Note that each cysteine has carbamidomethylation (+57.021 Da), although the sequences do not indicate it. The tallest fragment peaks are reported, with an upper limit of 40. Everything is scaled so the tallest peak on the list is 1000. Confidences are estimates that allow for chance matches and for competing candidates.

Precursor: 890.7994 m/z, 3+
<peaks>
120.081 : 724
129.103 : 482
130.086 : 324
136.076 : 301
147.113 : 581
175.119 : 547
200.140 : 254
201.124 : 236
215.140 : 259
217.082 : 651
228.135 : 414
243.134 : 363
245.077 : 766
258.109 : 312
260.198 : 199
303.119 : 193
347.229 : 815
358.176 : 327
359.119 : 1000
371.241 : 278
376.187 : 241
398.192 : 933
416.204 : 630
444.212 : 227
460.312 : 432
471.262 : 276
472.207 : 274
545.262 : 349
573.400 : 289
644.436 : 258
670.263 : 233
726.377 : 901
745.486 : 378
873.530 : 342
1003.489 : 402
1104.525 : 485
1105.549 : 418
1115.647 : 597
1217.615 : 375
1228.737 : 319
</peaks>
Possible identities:
1. DENLSEIAAQELELNQQTALLSLK: high
Modifications: none
Theoretical neutral mass: 2669.3760 Da
Explained intensity: 59%
Bonds covered: 13 of 23
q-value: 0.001
Fragment assignments:
<peaks>
120.081 : 724 = unassigned
129.103 : 482 = y1-H2O
130.086 : 324 = y1-NH3
136.076 : 301 = unassigned
147.113 : 581 = y1
175.119 : 547 = unassigned
200.140 : 254 = NL-CO internal
201.124 : 236 = LS internal
215.140 : 259 = EI-CO internal
217.082 : 651 = a2
228.135 : 414 = NL internal
243.134 : 363 = EI internal
245.077 : 766 = b2
258.109 : 312 = QE internal
260.198 : 199 = y2
303.119 : 193 = unassigned
347.229 : 815 = y3
358.176 : 327 = QQT internal
359.119 : 1000 = b3
371.241 : 278 = unassigned
376.187 : 241 = unassigned
398.192 : 933 = unassigned
416.204 : 630 = unassigned
444.212 : 227 = a4
460.312 : 432 = y4
471.262 : 276 = unassigned
472.207 : 274 = b4
545.262 : 349 = unassigned
573.400 : 289 = y5
644.436 : 258 = y6
670.263 : 233 = b6-H2O
726.377 : 901 = unassigned
745.486 : 378 = y7
873.530 : 342 = y8
1003.489 : 402 = unassigned
1104.525 : 485 = unassigned
1105.549 : 418 = unassigned
1115.647 : 597 = y10
1217.615 : 375 = unassigned
1228.737 : 319 = y11
</peaks>

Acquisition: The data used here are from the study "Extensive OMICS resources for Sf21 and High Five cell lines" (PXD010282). The study covers Spodoptera frugiperda and Trichoplusia ni. The sample: strain: Sf21; material: cells; extract: tryptic peptides, high pH reversed-phase prefractionated; method: MaxQuant Andromeda peak list, HCD FTMS. Protease used: trypsin. Multiply charged fragments may be listed at their singly charged m/z, since the data were charge-deconvoluted.